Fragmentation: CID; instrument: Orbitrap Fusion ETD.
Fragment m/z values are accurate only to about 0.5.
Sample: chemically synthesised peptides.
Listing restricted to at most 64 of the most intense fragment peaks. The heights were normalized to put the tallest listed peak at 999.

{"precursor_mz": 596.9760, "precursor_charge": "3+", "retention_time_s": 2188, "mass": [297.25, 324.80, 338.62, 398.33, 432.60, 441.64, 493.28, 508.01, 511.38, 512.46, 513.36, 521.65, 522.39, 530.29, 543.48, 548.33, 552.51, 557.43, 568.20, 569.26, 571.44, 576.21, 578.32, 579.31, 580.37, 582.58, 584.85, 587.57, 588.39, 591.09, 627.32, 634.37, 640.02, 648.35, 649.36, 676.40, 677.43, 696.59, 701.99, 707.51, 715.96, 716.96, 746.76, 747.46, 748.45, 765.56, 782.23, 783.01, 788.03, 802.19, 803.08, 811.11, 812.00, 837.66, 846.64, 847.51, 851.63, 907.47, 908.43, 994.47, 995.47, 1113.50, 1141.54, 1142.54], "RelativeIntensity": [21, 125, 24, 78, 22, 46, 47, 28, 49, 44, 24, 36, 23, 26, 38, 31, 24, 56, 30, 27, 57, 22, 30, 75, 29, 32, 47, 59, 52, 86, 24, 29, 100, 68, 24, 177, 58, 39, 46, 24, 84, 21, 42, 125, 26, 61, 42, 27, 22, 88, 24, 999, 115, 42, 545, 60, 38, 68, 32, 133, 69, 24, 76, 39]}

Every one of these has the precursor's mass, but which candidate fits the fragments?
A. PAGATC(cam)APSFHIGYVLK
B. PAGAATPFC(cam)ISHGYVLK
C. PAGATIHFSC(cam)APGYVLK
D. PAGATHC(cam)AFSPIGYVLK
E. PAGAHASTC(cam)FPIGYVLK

C
In terms of matched b and y ions, the counts are 13 for A, 11 for B, 27 for C, 13 for D and 11 for E.

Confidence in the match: 99%
Assignments: y15(2+) at 811.11; y16(2+) at 846.64; y6 at 676.40; y9 at 994.47; b7(2+) at 324.80; y7 at 747.46; y11(2+) at 640.02; y15-H2O(2+) at 802.19; p-H2O(3+) at 591.09; b14(2+) at 715.96; y10 at 1141.54; y5 at 579.31; y9 iso1 at 995.47; y8 at 907.47; b7 at 648.35; y6 iso1 at 677.43; y10(2+) at 571.44; b6 at 511.38; b6-H2O at 493.28; y10 iso1 at 1142.54; y8 iso1 at 908.43; b13(2+) at 634.37; y5 iso1 at 580.37; y7 iso1 at 748.45; b11 at 1113.50; b7 iso1 at 649.36; y4 at 522.39; b4 at 297.25